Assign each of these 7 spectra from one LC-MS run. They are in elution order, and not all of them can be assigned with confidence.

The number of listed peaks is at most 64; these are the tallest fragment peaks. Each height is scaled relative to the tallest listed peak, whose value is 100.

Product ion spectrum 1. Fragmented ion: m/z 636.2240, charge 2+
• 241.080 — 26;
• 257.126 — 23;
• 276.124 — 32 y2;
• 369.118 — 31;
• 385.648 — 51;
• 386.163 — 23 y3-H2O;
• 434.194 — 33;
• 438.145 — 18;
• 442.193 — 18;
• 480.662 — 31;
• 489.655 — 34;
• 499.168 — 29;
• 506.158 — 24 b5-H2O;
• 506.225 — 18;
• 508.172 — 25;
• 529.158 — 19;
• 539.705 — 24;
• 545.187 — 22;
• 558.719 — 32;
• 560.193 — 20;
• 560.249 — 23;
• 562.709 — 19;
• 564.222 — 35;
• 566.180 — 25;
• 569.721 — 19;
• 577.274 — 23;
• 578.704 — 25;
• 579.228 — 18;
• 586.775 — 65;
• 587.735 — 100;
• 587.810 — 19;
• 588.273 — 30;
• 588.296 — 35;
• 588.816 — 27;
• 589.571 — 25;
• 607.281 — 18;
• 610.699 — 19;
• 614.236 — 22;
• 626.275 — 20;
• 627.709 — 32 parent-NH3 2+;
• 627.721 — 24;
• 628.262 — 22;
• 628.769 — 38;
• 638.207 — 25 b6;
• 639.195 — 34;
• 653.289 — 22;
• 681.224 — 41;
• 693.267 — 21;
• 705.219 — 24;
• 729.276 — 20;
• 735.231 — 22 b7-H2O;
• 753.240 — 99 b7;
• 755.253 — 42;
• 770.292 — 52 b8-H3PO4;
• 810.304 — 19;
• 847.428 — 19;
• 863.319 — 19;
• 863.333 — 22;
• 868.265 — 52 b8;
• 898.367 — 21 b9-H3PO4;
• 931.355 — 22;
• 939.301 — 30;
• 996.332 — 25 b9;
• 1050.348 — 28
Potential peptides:
* T[+79.9663]PSASNDDQQE (confidence 0.45)
* TPSAS[+79.9663]NDDQQE (confidence 0.20)
* TPS[+79.9663]ASNDDQQE (confidence 0.20)
The fragments leave the site open.

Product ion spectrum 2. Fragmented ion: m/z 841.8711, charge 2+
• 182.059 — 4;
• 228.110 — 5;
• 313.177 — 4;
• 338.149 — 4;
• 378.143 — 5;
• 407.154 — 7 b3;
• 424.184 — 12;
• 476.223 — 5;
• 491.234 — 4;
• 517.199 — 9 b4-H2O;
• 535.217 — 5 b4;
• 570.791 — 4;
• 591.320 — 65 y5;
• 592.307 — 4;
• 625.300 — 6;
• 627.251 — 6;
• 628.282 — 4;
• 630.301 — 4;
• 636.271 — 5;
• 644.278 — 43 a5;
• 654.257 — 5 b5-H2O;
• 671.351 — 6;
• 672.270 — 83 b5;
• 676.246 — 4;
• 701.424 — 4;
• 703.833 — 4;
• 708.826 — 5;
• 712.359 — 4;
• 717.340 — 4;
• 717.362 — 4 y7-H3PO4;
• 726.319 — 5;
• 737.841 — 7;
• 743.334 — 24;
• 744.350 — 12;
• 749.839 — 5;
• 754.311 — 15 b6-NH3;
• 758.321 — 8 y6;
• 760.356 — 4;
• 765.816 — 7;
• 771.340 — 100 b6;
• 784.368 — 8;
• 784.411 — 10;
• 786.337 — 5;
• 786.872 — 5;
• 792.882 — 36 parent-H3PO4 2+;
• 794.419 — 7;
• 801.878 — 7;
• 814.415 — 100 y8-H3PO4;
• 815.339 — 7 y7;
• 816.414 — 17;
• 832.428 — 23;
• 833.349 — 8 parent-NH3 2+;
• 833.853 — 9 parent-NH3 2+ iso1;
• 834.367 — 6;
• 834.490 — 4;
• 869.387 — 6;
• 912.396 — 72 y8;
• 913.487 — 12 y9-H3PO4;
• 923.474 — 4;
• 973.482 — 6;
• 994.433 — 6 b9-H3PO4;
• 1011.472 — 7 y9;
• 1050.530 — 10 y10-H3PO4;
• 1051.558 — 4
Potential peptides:
* YNEQHVPGS[+79.9663]PFTAR (confidence 0.99)
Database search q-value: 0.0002
Stretches of unproven order: Y1-E3, P10-R14

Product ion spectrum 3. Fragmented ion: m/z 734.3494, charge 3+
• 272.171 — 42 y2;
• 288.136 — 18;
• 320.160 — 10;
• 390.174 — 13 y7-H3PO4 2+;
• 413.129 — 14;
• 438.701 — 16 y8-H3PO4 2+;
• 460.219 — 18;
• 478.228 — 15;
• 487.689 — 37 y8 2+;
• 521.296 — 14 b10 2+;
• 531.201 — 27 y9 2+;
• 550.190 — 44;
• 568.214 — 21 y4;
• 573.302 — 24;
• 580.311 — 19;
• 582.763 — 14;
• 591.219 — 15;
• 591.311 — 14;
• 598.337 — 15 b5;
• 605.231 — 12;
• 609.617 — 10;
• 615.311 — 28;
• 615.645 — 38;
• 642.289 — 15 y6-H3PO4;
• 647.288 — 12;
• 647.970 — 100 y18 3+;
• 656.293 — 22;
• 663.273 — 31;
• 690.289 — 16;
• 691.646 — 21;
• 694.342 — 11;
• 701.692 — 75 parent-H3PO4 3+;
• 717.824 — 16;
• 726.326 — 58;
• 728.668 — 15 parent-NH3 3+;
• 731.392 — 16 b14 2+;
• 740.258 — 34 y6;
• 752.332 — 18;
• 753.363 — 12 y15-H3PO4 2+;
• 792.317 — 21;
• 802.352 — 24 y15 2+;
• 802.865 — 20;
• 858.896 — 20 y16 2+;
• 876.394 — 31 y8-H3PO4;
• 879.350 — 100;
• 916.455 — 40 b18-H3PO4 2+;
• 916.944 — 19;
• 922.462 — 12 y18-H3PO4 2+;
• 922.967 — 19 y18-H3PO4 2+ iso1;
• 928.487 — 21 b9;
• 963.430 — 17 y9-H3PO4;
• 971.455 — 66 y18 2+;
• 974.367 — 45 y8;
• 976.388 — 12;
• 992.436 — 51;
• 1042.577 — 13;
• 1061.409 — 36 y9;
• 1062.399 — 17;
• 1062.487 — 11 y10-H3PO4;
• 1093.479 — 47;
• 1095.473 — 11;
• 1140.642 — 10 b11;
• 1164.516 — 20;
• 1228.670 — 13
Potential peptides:
* KMPQLTASAIVSPHGDES[+79.9663]PR (confidence 0.99)
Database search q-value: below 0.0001
Stretches of unproven order: K1-M2, P3-Q4, T6-A9, P13-H14, G15-D16, E17-S18, P19-R20

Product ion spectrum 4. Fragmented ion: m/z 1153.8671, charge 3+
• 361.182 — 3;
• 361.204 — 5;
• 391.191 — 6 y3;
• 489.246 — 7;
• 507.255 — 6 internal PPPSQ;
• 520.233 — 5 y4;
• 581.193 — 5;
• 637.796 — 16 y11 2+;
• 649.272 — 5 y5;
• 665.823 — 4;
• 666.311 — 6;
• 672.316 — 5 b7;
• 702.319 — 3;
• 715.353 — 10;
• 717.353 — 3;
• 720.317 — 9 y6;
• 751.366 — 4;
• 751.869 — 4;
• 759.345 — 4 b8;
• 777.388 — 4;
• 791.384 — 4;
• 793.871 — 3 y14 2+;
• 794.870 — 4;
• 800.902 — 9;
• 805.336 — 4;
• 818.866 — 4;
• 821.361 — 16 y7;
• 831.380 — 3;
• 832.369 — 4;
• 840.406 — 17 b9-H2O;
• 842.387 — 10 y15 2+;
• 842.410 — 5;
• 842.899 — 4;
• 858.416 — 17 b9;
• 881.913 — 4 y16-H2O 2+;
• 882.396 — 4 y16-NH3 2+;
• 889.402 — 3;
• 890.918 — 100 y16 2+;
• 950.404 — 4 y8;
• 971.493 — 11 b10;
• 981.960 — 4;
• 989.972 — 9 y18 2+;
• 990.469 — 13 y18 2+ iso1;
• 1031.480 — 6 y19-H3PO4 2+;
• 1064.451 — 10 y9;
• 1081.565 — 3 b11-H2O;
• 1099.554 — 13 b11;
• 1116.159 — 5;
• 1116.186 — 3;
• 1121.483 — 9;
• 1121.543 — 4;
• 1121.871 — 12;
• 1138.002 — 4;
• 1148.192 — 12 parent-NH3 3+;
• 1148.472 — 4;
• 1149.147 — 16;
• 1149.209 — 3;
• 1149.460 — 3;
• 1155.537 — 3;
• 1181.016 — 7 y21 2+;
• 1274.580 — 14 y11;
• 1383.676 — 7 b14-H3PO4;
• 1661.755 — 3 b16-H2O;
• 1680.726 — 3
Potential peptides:
* APVSSTESVIQSNT[+79.9663]PTPPPSQPLNETAEEESR (confidence 0.90)
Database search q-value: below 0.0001
Stretches of unproven order: A1-E7, S12-T14, P15-T16, P19-Q21, P22-L23, E30-R32

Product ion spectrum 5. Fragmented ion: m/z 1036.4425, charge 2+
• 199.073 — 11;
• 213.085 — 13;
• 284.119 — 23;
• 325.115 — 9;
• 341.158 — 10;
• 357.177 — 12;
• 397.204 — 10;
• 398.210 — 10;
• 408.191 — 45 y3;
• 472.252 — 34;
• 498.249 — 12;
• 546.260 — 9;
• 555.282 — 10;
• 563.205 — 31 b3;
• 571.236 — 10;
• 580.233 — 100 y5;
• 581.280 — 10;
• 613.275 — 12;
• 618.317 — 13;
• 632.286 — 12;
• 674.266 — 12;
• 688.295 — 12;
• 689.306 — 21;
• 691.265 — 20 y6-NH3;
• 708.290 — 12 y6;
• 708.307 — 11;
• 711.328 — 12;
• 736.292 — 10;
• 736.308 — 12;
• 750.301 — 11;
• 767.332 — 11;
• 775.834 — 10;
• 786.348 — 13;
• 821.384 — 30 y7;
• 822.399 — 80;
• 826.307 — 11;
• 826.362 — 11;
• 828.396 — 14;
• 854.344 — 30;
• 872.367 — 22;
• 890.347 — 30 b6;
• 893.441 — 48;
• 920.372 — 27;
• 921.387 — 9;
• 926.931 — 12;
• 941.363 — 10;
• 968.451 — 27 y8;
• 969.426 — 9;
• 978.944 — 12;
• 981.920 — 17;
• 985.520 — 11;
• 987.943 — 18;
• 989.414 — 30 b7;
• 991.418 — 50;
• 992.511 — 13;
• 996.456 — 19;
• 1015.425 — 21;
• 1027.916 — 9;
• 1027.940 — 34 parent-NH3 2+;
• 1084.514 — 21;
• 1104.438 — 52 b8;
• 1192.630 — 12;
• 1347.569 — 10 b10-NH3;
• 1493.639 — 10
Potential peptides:
* YY[+79.9663]RPTEVDFLQGDC[+57.0215]TK (confidence 0.70)
* Y[+79.9663]YRPTEVDFLQGDC[+57.0215]TK (confidence 0.25)
The fragments leave the site open.

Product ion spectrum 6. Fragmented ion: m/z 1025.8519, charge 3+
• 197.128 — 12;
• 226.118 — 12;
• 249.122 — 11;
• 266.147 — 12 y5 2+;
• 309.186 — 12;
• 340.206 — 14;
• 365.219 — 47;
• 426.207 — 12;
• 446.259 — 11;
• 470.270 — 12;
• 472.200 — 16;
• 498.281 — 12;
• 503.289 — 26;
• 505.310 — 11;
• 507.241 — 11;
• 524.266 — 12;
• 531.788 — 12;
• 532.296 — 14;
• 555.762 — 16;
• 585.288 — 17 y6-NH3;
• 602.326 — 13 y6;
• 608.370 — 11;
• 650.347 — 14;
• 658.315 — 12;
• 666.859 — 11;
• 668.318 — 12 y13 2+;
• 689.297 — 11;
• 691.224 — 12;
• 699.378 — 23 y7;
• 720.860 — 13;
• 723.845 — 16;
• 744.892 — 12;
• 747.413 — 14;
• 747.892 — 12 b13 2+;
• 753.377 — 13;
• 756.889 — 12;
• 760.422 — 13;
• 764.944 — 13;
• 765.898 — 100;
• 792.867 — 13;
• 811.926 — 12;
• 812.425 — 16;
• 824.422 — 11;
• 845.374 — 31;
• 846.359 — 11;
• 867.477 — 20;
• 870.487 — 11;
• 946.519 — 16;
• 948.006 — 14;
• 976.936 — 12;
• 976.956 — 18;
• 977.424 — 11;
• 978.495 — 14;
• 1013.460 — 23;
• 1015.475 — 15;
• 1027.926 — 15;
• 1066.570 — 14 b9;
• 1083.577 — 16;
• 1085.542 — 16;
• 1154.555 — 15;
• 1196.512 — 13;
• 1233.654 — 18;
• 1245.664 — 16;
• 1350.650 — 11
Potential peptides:
* IC[+57.0215]SKSYLTLENGKVFLT[+79.9663]GGDLPALDGAR (confidence 0.55)
* none of these (confidence 0.45)

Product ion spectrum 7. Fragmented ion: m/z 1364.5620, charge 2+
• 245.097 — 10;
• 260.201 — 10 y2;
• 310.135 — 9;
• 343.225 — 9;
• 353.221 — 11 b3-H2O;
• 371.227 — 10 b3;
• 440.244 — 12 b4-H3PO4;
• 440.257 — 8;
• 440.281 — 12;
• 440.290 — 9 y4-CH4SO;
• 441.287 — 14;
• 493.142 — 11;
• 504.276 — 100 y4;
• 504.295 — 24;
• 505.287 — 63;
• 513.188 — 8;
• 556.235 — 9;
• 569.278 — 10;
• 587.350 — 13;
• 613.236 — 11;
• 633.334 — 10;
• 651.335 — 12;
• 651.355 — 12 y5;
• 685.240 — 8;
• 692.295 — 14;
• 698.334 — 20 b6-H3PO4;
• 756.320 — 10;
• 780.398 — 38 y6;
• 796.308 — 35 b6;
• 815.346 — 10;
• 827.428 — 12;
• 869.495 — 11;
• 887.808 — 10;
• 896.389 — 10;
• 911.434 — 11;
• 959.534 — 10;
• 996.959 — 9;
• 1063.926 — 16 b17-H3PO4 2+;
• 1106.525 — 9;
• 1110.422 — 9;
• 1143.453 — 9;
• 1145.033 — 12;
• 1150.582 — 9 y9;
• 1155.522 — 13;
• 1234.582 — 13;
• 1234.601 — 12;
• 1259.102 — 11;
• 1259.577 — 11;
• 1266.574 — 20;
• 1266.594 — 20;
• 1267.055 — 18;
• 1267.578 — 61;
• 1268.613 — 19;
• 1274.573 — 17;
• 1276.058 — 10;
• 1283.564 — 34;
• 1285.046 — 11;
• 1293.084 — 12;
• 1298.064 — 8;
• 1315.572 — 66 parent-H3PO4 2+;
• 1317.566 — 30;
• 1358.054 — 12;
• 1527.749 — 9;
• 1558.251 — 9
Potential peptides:
* KELS[+79.9663]EES[+79.9663]EDEELQLEEFPM[+15.9949]LK (confidence 0.90)
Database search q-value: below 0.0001
Stretches of unproven order: K1-L3, S4-E6, S7-L12, Q13-E15, P18-M19, L20-K21

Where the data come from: The sample was taken from Homo sapiens. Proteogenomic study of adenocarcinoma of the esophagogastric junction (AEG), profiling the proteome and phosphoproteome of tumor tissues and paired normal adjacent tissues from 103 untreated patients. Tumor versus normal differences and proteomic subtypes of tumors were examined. The digest was prepared with trypsin. Instrument for these spectra: autoflex.